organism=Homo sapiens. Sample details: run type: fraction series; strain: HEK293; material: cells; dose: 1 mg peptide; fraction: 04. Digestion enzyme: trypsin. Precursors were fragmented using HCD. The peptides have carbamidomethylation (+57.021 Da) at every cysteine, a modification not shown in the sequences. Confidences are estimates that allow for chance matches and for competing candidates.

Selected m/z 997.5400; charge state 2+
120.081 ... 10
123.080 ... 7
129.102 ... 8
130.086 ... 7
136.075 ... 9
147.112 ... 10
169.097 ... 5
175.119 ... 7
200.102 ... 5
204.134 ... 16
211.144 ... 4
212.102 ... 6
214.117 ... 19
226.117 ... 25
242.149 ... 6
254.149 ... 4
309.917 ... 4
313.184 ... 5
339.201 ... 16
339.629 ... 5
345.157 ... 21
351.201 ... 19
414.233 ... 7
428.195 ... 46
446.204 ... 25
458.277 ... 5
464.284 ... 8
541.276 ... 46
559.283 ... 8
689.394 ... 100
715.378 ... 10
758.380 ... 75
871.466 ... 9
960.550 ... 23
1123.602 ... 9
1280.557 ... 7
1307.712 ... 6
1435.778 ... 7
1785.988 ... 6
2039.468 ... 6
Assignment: (carb)-GLMTLQALYGTIPQIFGK
Confidence in the match: very strong
Chemical formula: C92H148N22O25S | Error: -2.6 ppm | Intensity explained: 89% | Source protein: Vacuolar protein sorting-associated protein 33A (VPS33A, Q96AX1) | Residues: 178-195 | Organism: Homo sapiens | Neutral mass: 1993.065 Da
Matched peaks:
147.11: y1
204.13: y2
351.20: y3
464.28: y4
689.39: y6
960.55: y9
1123.60: y10
1307.71: y12
1435.78: y13
214.12: b2
345.16: b3
446.20: b4
559.28: b5
758.38: b7
871.47: b8
129.10: y1-H2O
130.09: y1-NH3
428.20: b4-H2O
541.28: b5-H2O
200.10: QA internal
211.14: IP internal
226.12: PQ internal
242.15: LQ internal
313.18: LQA internal
339.20: IPQ internal
414.23: TLQA internal
120.08: immonium F
136.08: immonium Y